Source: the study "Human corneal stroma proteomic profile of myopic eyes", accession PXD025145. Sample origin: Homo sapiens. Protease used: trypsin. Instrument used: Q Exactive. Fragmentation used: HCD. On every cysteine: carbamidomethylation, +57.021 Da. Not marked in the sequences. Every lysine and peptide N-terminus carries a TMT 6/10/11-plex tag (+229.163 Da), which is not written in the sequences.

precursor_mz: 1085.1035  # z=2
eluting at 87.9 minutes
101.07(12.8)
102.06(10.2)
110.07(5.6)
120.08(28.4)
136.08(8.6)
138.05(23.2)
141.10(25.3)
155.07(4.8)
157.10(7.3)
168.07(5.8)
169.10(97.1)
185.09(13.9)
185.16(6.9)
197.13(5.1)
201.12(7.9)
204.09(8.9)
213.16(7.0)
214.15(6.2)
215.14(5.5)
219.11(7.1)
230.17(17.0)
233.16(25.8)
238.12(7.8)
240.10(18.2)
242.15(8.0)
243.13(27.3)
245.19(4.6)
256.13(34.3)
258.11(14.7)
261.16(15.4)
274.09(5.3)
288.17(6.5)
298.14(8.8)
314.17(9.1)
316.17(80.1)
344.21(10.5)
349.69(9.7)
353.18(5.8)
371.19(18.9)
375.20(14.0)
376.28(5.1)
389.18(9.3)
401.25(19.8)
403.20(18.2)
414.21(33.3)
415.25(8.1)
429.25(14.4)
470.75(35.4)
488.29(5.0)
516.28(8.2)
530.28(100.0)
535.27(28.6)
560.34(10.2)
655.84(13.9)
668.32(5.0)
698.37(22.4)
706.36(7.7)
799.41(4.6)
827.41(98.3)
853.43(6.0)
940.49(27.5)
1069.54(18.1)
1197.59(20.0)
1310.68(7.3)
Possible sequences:
1. NADPAELEQIVLSPAFIL (99%)
Mods: only the fixed ones; Formula: C97[13C]4H162N21[15N]O30; Monoisotopic mass: 2168.1932 Da; Backbone bonds with an ion: 11 of 17; Protein match: Collagen alpha-3(VI) chain (COL6A3, P12111); Protein positions: 977-994; Observed mass: 2168.192 Da; Cleavage: one end was not made by the enzyme
Ion assignments: 101.07 immonium Q, 102.06 immonium E, 120.08 immonium F, 230.17 cleaved tag, 238.12 int SPA-H2O, 245.19 y2+, 256.13 int SPA, 298.14 int PAE, 314.17 int AEL, 316.17 int PAF, 344.21 b1+, 353.18 int LEQ-H2O, 371.19 int LEQ, 403.20 int SPAF, 415.25 b2+, 429.25 int PAFI, 530.28 b3+, 560.34 y5+, 668.32 int PAELEQ, 698.37 b5+, 799.41 a6+, 827.41 b6+, 940.49 b7+, 1069.54 b8+, 1197.59 b9+, 1310.68 b10+